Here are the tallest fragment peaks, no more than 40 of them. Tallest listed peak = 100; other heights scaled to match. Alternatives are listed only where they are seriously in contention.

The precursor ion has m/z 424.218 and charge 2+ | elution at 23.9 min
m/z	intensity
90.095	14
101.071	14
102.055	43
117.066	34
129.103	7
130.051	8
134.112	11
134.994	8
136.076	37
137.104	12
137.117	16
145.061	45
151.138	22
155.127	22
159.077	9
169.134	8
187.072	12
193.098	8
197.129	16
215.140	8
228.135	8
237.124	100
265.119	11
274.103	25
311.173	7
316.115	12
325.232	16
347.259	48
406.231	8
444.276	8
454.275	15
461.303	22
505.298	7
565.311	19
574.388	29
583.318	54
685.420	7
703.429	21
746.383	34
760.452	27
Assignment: TYEEGLK(+8), 99%
Theoretical neutral mass: 846.4214 Da
Backbone bonds with an ion: 5 of 6
Protein match: Stress-induced-phosphoprotein 1 (STIP1, P31948)
Position in protein: 94-100
Observed mass: 846.421 Da
Peaks accounted for: 237.124 = a2; 583.318 = y5; 102.055 = immonium E; 136.076 = immonium Y; 746.383 = y6; 155.127 = y1; 565.311 = y5-H2O; 325.232 = y3; 137.117 = y1-H2O; 454.275 = y4; 316.115 = int EEG; 265.119 = b2

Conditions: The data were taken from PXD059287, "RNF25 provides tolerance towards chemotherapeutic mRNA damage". Species: Homo sapiens. The study asks how cells tolerate RNA damage caused by the chemotherapeutic nucleoside analogue azacytidine, and identifies RNF25 as a resistance factor and GCN1/GCN2 as mediators of the integrated stress response. Triple-SILAC-labelled HAP1 cells of different genotypes (control AAVS, RNF25, GCN1 or GCN2 knockout) were treated with cytidine or azacytidine for 4 hours. Labels were pooled, and ubiquitylome (diGly) and phosphoproteome enrichments were analysed. Experimental condition: strain: HAP1; material: cells; dose: 5 µM; time: 4 hours; extract: diGly (ubiquitin remnant) peptide enrichment. The proteins were cleaved with trypsin. MS instrument: Q Exactive Plus | fragmentation: HCD.